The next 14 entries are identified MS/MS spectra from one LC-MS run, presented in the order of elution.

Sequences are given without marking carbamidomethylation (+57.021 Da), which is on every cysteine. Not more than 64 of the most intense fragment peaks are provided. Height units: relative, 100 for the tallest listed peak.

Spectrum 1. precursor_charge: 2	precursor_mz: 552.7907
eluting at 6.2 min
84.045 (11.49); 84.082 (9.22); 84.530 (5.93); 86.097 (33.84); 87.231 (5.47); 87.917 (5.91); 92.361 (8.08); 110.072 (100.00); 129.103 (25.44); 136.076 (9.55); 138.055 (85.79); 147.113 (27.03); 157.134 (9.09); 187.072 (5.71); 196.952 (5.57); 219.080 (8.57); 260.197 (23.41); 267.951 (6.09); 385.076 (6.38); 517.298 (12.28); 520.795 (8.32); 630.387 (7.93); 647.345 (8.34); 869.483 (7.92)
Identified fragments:
- 147.113: y1
- 260.197: y2
- 517.298: y5
- 630.387: y6
- 219.080: b2
- 129.103: y1-H2O
- 869.483: y8-NH3
- 520.795: precursor-CH4SO^2+
- 84.045: Imm-E-H2O
- 84.082: Imm-K-NH3
- 86.097: Imm-L/I
Plausible peptides:
* AM[+15.9949]QQLGAEIK [confident]

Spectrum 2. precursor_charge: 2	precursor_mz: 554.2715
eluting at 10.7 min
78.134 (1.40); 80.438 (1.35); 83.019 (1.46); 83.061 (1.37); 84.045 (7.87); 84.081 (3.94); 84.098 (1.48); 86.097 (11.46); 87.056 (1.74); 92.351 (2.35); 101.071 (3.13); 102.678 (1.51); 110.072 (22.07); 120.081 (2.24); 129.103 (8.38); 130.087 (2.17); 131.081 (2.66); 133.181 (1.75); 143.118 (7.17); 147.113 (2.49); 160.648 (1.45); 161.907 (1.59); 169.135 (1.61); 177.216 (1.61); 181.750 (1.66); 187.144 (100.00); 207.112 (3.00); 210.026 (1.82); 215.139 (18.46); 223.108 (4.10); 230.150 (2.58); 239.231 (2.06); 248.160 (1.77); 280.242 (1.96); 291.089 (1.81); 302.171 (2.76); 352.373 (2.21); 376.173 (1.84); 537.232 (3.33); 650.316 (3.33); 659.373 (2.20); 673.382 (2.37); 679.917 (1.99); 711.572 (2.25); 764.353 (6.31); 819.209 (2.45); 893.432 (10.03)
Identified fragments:
- 147.113: y1
- 248.160: y2
- 537.232: y4
- 650.316: y5
- 764.353: y6
- 215.139: b2
- 129.103: y1-H2O
- 130.087: y1-NH3
- 230.150: y2-H2O
- 187.144: a2
- 84.045: Imm-E-H2O
- 84.081: Imm-K-NH3
- 86.097: Imm-L/I
- 87.056: Imm-N
Plausible peptides:
* TLENICETK [confident]

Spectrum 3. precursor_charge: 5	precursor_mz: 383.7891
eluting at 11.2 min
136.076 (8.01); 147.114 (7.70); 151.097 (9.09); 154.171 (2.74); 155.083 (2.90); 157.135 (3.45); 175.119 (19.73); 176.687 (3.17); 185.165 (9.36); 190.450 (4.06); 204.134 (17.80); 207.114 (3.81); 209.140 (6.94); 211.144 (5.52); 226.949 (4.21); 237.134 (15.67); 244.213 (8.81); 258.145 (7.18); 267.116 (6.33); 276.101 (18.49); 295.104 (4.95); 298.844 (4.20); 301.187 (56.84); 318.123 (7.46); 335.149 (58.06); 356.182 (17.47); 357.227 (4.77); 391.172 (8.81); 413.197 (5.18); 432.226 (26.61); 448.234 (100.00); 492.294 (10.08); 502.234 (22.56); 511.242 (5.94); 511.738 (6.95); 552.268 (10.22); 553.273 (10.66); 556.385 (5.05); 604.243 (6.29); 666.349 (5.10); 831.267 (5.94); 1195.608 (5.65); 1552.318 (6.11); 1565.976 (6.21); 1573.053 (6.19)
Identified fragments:
- 175.119: y1
- 335.149: y2
- 448.234: y3
- 237.134: b2
- 318.123: y2-NH3
- 356.182: b3-H2O
- 502.234: b9-H2O^2+
- 552.268: b10-NH3^2+
- 209.140: a2
Plausible peptides:
* HVHHTNAHSVM[+15.9949]SLLCR [probable]

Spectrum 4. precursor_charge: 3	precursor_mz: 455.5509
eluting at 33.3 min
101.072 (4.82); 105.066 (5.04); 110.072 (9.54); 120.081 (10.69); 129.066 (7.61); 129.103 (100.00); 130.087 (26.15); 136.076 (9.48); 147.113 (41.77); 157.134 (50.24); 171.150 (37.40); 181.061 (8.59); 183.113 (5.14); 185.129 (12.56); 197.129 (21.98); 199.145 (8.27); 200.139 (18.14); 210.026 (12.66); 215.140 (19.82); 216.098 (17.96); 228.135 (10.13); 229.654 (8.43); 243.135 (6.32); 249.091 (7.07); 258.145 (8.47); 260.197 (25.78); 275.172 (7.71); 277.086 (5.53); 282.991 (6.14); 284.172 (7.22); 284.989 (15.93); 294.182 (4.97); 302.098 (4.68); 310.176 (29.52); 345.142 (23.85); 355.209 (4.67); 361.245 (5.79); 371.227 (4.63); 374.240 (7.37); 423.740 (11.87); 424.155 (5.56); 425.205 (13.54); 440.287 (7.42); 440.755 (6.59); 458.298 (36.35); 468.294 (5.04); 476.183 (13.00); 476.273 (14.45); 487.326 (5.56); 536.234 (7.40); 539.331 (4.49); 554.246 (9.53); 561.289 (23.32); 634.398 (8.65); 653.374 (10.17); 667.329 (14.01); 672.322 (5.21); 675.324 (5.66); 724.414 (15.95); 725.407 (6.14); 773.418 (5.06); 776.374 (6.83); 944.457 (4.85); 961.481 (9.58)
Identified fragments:
- 147.113: y1
- 260.197: y2
- 561.289: y5
- 776.374: y7
- 216.098: b2
- 345.142: b3
- 476.183: b4
- 129.103: y1-H2O
- 130.087: y1-NH3
- 672.322: y6-NH3
- 302.098: int. GED
- 101.072: Imm-Q
Plausible peptides:
* SQEMISQGEDIK [confident]
Probably mixed in: M[+15.9949]EFLVQK (2+), giving y2 275.172, b2 277.086, y3 374.240, b3 424.155, y4 487.326, y5 634.398

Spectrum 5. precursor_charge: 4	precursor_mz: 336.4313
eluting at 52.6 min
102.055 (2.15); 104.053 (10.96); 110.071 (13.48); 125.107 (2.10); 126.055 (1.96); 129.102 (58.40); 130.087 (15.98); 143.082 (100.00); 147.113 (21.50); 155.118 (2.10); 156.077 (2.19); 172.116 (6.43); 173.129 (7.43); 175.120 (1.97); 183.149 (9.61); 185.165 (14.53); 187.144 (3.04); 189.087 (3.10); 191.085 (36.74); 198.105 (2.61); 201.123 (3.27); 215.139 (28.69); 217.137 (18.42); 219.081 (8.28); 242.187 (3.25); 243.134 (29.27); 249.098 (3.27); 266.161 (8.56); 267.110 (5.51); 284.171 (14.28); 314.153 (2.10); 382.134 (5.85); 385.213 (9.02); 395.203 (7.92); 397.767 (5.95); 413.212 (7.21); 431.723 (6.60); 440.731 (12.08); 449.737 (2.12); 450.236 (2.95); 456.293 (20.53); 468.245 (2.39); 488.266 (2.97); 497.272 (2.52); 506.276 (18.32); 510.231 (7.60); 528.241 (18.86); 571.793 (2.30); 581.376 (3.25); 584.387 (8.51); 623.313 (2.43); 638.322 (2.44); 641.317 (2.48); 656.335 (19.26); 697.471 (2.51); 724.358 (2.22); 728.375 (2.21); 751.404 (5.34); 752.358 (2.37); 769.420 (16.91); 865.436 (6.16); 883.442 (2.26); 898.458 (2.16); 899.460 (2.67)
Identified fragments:
- 147.113: y1
- 284.171: y2
- 413.212: y3
- 528.241: y4
- 656.335: y5
- 769.420: y6
- 385.213: y6^2+
- 898.458: y7
- 449.737: y7^2+
- 506.276: y8^2+
- 571.793: y9^2+
- 201.123: b2
- 129.102: y1-H2O
- 130.087: y1-NH3
- 266.161: y2-H2O
- 395.203: y3-H2O
- 198.105: y3-H2O^2+
- 510.231: y4-H2O
- 638.322: y5-H2O
- 751.404: y6-H2O
- 440.731: y7-H2O^2+
- 497.272: y8-H2O^2+
- 314.153: b3-H2O
- 173.129: a2
- 382.134: int. DEH
- 102.055: Imm-E
- 104.053: Imm-M
- 110.071: Imm-H
Plausible peptides:
* LSMLEIKDEHK [confident]

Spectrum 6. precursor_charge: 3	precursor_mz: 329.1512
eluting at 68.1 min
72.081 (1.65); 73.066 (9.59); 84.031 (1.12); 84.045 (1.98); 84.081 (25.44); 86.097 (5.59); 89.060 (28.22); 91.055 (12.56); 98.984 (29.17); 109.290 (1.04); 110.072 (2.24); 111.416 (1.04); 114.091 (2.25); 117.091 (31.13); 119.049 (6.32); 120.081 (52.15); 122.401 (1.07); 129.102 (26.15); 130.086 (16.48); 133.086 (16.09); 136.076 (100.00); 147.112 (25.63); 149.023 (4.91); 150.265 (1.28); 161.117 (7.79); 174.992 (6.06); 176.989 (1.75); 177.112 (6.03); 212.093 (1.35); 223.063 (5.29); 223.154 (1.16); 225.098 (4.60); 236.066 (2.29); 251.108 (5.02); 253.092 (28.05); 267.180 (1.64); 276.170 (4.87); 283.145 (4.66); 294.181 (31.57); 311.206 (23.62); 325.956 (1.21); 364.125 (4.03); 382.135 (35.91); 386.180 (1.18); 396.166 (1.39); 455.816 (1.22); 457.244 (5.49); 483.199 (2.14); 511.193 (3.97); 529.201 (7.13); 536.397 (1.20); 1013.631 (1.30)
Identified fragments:
- 147.112: y1
- 294.181: y2
- 457.244: y3
- 253.092: b2
- 382.135: b3
- 529.201: b4
- 129.102: y1-H2O
- 130.086: y1-NH3
- 276.170: y2-H2O
- 364.125: b3-H2O
- 511.193: b4-H2O
- 225.098: a2
- 84.045: Imm-E-H2O
- 84.081: Imm-K-NH3
- 110.072: Imm-H
- 120.081: Imm-F
- 136.076: Imm-Y
Plausible peptides:
* DHEFYFK [confident]

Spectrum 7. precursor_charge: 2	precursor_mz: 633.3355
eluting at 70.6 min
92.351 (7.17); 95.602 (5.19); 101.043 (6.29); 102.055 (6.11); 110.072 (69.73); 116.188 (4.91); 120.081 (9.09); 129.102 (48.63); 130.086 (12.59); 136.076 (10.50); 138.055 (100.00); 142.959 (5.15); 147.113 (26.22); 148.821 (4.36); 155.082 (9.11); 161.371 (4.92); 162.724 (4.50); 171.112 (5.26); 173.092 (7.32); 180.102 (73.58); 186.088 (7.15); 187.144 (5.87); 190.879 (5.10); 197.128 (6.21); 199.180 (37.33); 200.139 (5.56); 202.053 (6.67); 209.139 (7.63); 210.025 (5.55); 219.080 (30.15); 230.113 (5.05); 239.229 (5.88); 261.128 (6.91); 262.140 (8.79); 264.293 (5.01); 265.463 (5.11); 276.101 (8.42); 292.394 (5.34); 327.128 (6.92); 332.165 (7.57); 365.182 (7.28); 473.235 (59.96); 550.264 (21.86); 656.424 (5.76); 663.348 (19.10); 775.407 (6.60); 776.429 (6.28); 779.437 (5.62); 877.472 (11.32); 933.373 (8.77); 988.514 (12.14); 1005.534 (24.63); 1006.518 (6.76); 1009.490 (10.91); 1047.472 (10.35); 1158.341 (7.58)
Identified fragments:
- 147.113: y1
- 365.182: y3
- 550.264: y5
- 663.348: y6
- 776.429: y7
- 877.472: y8
- 1005.534: y9
- 261.128: b2
- 988.514: b9
- 129.102: y1-H2O
- 130.086: y1-NH3
- 197.128: b2-CH4SO
Plausible peptides:
* IM[+15.9949]QTLIGQSMK [confident]

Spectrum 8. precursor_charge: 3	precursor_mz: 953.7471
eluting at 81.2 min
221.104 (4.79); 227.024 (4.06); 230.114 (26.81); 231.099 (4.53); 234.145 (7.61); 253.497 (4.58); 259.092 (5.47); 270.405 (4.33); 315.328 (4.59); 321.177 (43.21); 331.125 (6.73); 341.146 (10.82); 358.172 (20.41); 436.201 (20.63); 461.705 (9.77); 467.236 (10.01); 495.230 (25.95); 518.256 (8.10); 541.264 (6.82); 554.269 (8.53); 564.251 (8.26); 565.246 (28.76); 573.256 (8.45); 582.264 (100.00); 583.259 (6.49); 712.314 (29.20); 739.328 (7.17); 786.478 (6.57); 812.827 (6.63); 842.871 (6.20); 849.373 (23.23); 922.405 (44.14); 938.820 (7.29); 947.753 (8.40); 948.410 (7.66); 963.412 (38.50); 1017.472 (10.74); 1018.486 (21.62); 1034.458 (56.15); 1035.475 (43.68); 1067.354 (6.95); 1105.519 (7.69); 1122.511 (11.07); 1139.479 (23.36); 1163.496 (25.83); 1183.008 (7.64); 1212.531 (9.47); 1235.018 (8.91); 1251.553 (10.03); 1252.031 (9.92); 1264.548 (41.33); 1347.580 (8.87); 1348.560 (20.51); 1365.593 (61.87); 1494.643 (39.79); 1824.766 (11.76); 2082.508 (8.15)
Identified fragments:
- 234.145: y2
- 321.177: y3
- 436.201: y4
- 565.246: y5
- 712.314: y6
- 849.373: y7
- 963.412: y8
- 1034.458: y9
- 1163.496: y10
- 1264.548: y11
- 1824.766: y16
- 1139.479: y20^2+
- 1183.008: y21^2+
- 1251.553: y22^2+
- 230.114: b2
- 358.172: b3
- 495.230: b4
- 582.264: b5
- 922.405: b8
- 461.705: b8^2+
- 1035.475: b9
- 518.256: b9^2+
- 1122.511: b10
- 1365.593: b12
- 1494.643: b13
- 1212.531: b21^2+
- 573.256: y10-H2O^2+
- 341.146: b3-NH3
- 564.251: b5-H2O
- 1017.472: b9-H2O
- 1347.580: b12-H2O
- 1348.560: b12-NH3
- 739.328: b13-NH3^2+
- 467.236: a4
- 554.269: a5
- 947.753: precursor-H2O^3+
- 231.099: int. ET
- 259.092: int. EE
- 331.125: int. SNE
- 541.264: int. PQDLS
Plausible peptides:
* TQQHSPQDLSNEETTEANHFEDSSK [confident]

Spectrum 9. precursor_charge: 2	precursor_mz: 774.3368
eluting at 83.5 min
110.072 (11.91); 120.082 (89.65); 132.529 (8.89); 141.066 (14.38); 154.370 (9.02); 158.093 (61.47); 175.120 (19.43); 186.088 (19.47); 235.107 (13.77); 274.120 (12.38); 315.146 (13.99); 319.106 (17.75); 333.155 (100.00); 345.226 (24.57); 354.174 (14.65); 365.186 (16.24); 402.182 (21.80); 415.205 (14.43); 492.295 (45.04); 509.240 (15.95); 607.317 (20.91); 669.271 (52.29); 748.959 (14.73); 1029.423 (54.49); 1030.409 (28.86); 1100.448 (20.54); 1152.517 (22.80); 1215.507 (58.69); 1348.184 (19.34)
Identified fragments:
- 365.186: y3
- 509.240: y5
- 669.271: y6
- 1029.423: y9
- 186.088: b2
- 333.155: b3
- 315.146: b3-H2O
- 402.182: b4-H2O
- 158.093: a2
- 235.107: int. FS
- 120.082: Imm-F
Plausible peptides:
* NAFSVNM[+15.9949]VCGSSMK [probable]

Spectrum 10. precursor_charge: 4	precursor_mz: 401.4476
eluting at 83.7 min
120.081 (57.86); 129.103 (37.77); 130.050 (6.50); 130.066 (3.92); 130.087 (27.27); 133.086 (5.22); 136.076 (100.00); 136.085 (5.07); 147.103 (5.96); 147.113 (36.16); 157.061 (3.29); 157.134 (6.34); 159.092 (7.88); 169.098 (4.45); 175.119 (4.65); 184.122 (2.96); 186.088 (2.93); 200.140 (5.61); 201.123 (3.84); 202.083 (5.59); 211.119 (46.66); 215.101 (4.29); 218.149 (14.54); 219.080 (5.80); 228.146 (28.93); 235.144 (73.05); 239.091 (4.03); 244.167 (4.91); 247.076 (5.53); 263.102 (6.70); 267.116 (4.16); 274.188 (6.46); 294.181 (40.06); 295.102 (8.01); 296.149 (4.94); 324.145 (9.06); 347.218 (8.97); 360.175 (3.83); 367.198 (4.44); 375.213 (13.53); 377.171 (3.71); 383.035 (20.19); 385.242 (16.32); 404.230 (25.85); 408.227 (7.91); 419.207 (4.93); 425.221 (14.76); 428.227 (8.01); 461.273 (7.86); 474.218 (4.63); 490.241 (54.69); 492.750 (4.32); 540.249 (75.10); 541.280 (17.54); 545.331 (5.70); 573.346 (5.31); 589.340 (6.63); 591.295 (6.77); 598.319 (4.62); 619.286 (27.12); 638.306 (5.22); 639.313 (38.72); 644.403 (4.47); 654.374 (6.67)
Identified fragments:
- 147.113: y1
- 218.149: y2
- 404.230: y3
- 654.374: y5
- 428.227: y7^2+
- 492.750: y8^2+
- 228.146: b2
- 375.213: b3
- 490.241: b4
- 619.286: b5
- 129.103: y1-H2O
- 130.087: y1-NH3
- 200.140: y2-H2O
- 201.123: y2-NH3
- 211.119: b2-NH3
- 347.218: a3
- 419.207: int. RFD
- 120.081: Imm-F
- 159.092: Imm-W
Plausible peptides:
* ARFDEESNLHWAK [confident]

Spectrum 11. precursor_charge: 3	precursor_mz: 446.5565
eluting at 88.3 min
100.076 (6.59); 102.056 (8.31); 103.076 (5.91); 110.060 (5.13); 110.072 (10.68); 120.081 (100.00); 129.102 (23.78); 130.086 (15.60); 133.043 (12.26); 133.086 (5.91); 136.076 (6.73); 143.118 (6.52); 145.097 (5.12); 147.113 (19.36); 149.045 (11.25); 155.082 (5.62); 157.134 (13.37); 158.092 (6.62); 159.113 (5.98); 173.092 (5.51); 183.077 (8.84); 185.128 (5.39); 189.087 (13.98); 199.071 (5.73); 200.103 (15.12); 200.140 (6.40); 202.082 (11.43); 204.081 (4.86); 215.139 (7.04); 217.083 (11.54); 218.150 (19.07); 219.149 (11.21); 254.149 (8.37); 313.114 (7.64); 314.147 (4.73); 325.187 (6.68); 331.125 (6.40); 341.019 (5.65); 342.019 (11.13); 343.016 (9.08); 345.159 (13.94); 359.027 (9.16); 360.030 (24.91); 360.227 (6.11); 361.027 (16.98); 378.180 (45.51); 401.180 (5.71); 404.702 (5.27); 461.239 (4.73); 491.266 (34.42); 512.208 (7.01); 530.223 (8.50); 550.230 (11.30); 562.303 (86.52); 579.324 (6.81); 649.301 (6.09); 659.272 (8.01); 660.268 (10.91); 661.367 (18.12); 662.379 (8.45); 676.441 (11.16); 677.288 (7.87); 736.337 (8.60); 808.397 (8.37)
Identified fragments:
- 147.113: y1
- 218.150: y2
- 378.180: y3
- 491.266: y4
- 562.303: y5
- 661.367: y6
- 200.103: b2
- 314.147: b3
- 401.180: b4
- 530.223: b5
- 677.288: b6
- 129.102: y1-H2O
- 130.086: y1-NH3
- 200.140: y2-H2O
- 183.077: b2-NH3
- 512.208: b5-H2O
- 659.272: b6-H2O
- 660.268: b6-NH3
- 157.134: int. AL-CO
- 185.128: int. AL
- 189.087: int. SE-CO
- 199.071: int. SE-H2O
- 202.082: int. NS
- 217.083: int. SE
- 313.114: int. NSE-H2O
- 331.125: int. NSE
- 345.159: int. ALC
- 102.056: Imm-E
- 120.081: Imm-F
- 133.043: Imm-C(cam)
Plausible peptides:
* AQNSEFVALCAK [confident]

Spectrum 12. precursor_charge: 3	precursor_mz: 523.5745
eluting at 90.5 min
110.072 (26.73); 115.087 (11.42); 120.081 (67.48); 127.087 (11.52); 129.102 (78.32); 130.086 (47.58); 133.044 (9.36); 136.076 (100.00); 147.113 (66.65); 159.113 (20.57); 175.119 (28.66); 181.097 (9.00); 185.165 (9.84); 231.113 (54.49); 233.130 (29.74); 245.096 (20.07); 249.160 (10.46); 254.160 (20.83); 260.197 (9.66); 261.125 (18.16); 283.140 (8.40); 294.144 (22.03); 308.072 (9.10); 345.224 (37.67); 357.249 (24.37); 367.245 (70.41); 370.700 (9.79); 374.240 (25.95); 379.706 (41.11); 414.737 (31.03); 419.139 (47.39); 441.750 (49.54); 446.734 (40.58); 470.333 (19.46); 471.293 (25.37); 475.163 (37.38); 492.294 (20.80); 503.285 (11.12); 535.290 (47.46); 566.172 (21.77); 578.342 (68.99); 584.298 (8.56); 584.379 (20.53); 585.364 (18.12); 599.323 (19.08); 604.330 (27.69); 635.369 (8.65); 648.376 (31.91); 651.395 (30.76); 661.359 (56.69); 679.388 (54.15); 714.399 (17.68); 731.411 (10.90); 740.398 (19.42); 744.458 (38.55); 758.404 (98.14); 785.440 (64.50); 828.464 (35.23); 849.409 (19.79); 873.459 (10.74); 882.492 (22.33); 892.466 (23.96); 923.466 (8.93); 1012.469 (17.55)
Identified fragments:
- 147.113: y1
- 260.197: y2
- 159.113: y3^2+
- 374.240: y4
- 503.285: y5
- 604.330: y6
- 758.404: y8
- 379.706: y8^2+
- 129.102: y1-H2O
- 130.086: y1-NH3
- 740.398: y8-H2O
- 370.700: y8-H2O^2+
- 419.139: b3-H2O
- 566.172: b4-H2O
- 120.081: Imm-F
- 133.044: Imm-C(cam)
Plausible peptides:
* EFCM[+15.9949]INPGTEGGIK [confident]
Probably mixed in: YPAEDLPIK (2+), giving b2 261.125, y3 357.249, y4 470.333, y5 585.364, y6 714.399, y7 785.440, y8 882.492

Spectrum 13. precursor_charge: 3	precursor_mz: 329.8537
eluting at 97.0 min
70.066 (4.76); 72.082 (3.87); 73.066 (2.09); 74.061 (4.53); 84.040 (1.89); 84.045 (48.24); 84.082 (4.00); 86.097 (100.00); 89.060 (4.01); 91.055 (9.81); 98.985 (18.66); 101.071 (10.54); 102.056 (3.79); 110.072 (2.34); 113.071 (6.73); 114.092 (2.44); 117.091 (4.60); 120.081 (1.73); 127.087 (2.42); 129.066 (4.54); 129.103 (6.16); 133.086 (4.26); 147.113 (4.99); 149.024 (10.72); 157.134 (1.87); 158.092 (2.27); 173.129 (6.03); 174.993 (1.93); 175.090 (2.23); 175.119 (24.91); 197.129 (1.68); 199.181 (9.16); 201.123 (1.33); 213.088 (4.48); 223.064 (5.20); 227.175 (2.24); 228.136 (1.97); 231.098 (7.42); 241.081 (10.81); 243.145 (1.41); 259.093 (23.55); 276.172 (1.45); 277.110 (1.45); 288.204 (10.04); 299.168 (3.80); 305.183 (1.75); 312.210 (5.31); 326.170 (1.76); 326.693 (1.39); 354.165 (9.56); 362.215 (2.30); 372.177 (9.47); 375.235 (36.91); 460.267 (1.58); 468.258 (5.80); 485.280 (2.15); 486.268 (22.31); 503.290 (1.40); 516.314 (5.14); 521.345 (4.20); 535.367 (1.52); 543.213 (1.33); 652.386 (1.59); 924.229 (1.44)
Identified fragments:
- 175.119: y1
- 288.204: y2
- 375.235: y3
- 503.290: y4
- 259.093: b2
- 372.177: b3
- 158.092: y1-NH3
- 485.280: y4-H2O
- 486.268: y4-NH3
- 243.145: y4-H2O^2+
- 241.081: b2-H2O
- 354.165: b3-H2O
- 102.056: a1
- 231.098: a2
- 173.129: int. SI-CO
- 199.181: int. LL-CO
- 201.123: int. SI
- 227.175: int. LL
- 84.045: Imm-E-H2O
- 86.097: Imm-L/I
- 101.071: Imm-Q
Plausible peptides:
* EELLQSIR [confident]

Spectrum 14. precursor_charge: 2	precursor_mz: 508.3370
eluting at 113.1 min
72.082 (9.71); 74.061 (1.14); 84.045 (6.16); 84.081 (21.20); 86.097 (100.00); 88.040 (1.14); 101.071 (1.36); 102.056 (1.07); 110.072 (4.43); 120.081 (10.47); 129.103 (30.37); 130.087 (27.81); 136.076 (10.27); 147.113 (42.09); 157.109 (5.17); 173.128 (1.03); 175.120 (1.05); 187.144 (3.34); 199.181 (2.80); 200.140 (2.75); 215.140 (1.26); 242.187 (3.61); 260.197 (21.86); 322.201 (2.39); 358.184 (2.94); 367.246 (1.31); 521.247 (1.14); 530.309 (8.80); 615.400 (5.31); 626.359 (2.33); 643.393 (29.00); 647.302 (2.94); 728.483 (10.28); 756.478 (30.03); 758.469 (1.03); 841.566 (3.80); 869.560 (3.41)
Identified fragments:
- 147.113: y1
- 260.197: y2
- 367.246: b3
- 530.309: b4
- 643.393: b5
- 322.201: b5^2+
- 756.478: b6
- 869.560: b7
- 129.103: y1-H2O
- 130.087: y1-NH3
- 242.187: y2-H2O
- 615.400: a5
- 728.483: a6
- 841.566: a7
- 84.081: Imm-K-NH3
- 86.097: Imm-L/I
- 136.076: Imm-Y
Plausible peptides:
* RPLYLIIK [confident]

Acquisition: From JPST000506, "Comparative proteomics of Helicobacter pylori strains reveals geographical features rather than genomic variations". The study profiles the whole proteomes of 7 Helicobacter pylori strains by LC-MS/MS. It searches the data against a non-redundant tryptic peptide database built from 52 sequenced H. pylori genomes, so that strains without a sequenced genome can also be analysed. Strains are clustered by proteome profile and compared with genome-based clustering, and phosphorylation sites are identified. Enzymatic digestion was performed using trypsin.